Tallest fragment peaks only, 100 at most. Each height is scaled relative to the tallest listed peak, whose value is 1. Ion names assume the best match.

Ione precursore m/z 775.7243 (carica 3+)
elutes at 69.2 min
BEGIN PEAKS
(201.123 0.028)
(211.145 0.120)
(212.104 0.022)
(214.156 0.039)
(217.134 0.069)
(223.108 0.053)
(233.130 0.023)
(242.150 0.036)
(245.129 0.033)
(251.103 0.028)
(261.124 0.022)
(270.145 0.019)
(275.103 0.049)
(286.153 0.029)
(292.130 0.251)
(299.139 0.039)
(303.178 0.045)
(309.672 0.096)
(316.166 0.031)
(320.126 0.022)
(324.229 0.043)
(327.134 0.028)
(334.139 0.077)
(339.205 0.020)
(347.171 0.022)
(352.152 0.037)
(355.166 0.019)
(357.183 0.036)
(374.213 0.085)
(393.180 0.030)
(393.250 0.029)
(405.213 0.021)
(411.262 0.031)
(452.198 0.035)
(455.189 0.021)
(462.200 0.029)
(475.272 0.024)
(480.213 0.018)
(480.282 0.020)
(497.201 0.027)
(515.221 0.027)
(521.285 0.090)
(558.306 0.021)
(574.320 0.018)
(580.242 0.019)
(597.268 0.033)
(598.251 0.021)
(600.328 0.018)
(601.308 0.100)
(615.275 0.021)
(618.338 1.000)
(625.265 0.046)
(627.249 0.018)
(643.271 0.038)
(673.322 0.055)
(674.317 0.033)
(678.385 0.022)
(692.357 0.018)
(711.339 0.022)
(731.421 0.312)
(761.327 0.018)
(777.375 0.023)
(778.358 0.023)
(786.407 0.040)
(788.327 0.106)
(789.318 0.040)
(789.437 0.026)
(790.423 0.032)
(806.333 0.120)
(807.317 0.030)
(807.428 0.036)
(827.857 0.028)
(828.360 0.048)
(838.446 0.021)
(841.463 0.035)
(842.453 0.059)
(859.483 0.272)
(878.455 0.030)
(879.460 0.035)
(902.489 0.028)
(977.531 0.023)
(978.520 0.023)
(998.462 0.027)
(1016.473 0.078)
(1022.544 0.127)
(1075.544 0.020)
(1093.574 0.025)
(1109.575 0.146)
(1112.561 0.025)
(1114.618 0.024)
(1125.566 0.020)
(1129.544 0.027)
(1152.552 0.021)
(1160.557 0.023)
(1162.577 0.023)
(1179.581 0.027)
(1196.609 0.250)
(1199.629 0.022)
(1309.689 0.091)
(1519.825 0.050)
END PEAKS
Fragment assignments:
ion	m/z
y2 +QR	303.178
y3 +A	374.213
y4 +F	521.285
y5 +P	618.338
y5++	309.672
y6 +L	731.421
y7 +Q	859.483
y8 +Y	1022.544
y9 +S	1109.575
y10 +S	1196.609
y11 +L	1309.689
y13 +PL	1519.825
b2 +YQ	292.130
b3 +T	393.180
b4 +S	480.213
b5 +Y	643.271
b6 +Y	806.333
b8 +PL	1016.473
b9 +L	1129.544
y2-NH3	286.153
y3-NH3	357.183
y5-NH3	601.308
y7-NH3	842.453
y10-NH3	1179.581
b2-NH3	275.103
b4-H2O	462.200
b5-H2O	625.265
b6-H2O	788.327
b6-NH3	789.318
b8-H2O	998.462
a5	615.275
int. LS	201.123
int. PL	211.145
int. QL-CO	214.156
int. PF-CO	217.134
int. SY-CO	223.108
int. YP-CO	233.130
int. QL	242.150
int. PF	245.129
int. SY	251.103
int. YP	261.124
int. YY-CO	299.139
int. PFA	316.166
int. PLL	324.229
int. YY	327.134
int. TSY-H2O	334.139
int. QLP	339.205
int. FAQ	347.171
int. TSY	352.152
int. YQL	405.213
int. PLLS	411.262
Top candidate: YQTSYYPLLSSYQLPFAQR (confidence 99%)
Modifications: none
Theoretical neutral mass: 2324.1477 Da
Bond coverage: 15 of 18
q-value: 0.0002
Protein match: Arylphorin (LOC113516268, Q24995)
Precursor neutral mass: 2324.151 Da

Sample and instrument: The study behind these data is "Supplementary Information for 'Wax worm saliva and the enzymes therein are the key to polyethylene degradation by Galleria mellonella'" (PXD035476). This sample is of Galleria mellonella origin. The protease used was trypsin. What were the spectra measured on? Q Exactive HF.